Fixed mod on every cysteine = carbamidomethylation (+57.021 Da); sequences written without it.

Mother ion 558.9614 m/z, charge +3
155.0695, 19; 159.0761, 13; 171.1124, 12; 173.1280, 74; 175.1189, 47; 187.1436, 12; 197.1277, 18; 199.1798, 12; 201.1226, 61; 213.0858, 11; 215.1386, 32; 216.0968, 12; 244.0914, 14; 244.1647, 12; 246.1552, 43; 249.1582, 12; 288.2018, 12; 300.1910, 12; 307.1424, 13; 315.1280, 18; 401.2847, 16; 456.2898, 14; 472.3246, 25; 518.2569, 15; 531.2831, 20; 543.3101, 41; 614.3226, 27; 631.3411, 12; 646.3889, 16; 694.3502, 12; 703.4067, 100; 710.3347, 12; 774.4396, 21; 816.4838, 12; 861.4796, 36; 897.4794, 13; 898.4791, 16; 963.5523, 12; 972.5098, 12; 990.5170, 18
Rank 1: SLVANEAESAGSSALLR
Certainty: 99%
PTMs: none; Molecular formula: C69H119N21O27; Theoretical neutral mass: 1673.8584 Da; Mass error: +2.4 ppm; Matched intensity: 62%; Bonds covered: 12 of 16; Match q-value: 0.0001; Order taken from the database: S1-L2, A4-E6
Fragment ions: 175.12 y1, 288.20 y2, 401.28 y3, 472.32 y4, 646.39 y6, 703.41 y7, 774.44 y8, 861.48 y9, 990.52 y10, 531.28 y11^2, 201.12 b2, 300.19 b3, 614.32 b6, 972.51 y10-18, 173.13 a2, 159.08 SA internal, 171.11 VA internal, 216.10 SAG internal, 244.09 NE internal, 315.13 ANE internal

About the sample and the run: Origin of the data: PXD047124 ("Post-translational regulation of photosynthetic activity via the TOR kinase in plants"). In terms of species, the sample is from Nicotiana benthamiana. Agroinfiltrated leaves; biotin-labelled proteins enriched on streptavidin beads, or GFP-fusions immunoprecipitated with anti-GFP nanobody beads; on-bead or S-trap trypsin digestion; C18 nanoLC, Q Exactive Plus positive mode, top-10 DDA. Conditions of this sample: material: leaf; treatment: biotin labelling; extract: streptavidin enrichment of biotinylated proteins. The peptides result from digestion with trypsin. These are HCD spectra.